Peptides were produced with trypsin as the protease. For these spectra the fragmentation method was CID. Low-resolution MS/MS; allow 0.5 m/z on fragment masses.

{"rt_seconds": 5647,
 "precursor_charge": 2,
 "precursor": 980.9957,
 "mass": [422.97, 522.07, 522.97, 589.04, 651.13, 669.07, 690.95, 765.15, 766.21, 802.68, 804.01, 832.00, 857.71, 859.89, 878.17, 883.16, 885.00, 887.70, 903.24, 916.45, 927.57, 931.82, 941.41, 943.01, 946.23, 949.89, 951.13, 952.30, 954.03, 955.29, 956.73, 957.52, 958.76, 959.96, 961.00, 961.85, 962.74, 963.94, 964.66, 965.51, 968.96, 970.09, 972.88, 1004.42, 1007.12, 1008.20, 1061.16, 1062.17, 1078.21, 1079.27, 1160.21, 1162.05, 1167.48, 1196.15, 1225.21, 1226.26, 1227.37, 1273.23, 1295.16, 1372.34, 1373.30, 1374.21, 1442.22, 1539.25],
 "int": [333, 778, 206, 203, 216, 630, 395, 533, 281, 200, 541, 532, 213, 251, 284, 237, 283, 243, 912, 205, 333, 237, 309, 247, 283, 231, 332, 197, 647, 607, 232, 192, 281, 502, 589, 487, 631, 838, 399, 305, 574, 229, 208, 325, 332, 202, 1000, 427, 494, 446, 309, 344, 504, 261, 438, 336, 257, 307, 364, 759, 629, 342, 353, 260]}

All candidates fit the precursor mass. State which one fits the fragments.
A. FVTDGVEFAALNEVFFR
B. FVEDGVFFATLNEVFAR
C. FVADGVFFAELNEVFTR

C - FVADGVFFAELNEVFTR.

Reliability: confident
Marked peaks:
- y3, 422.97
- y4, 522.07
- y4 M+1, 522.97
- b6, 589.04
- y5, 651.13
- y6, 765.15
- y6 M+1, 766.21
- y15++, 857.71
- y7, 878.17
- b8, 883.16
- b9, 954.03
- y8, 1007.12
- y8 M+1, 1008.20
- y9, 1078.21
- b11, 1196.15
- y10, 1225.21
- y10 M+1, 1226.26
- y11, 1372.34
- y11 M+1, 1373.30